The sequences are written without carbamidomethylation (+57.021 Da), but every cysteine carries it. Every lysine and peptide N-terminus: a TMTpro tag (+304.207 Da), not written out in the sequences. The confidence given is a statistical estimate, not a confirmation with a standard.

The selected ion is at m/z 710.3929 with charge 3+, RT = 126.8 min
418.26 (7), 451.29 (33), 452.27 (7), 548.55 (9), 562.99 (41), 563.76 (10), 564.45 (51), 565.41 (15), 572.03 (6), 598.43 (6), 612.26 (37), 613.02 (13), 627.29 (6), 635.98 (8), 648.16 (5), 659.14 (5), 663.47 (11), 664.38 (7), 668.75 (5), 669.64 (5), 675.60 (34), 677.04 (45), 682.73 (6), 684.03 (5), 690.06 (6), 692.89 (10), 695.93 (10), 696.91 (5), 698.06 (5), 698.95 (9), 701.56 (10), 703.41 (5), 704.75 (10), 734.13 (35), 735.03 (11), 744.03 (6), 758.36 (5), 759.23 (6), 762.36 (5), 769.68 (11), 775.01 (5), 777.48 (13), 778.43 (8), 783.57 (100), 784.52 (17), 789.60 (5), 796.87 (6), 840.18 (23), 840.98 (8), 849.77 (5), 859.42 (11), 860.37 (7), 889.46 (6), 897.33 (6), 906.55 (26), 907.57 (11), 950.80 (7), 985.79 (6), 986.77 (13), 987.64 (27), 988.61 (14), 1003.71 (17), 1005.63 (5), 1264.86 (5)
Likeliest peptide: FFMEQHVENVLK
Probability: 50%
Other contenders: FFMEQHVENVIK - 50%
Neutral mass: 2128.157 Da
Fragment ions under the best match: y1 451.29, b6++ 562.99, y2 564.45, y2 13C 565.41, y7++ 572.03, b7++ 612.26, y8++ 635.98, y3 663.47, b8++ 677.04, parent-H2O+++ 704.75, b9++ 734.13, y4 777.48, y4 13C 778.43, b10++ 783.57, b11++ 840.18, b4 859.42, b4 13C 860.37, y5 906.55, y5 13C 907.57, y6-H2O or b5 987.64, y6 1005.63

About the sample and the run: The sample derives from Homo sapiens. Biotin labeling (500 µM, 1 h), streptavidin pulldown, on-bead trypsin digestion, TMT10plex labeling, high-pH reversed-phase fractionation into 8 fractions; nano-LC C18 on Orbitrap Fusion with multinotch SPS-MS3; Proteome Discoverer 2.4. Protein cleavage by trypsin. Peptides were fragmented with CID and the spectra were recorded on Orbitrap Fusion. MS2 resolution: low (0.5 m/z tolerance).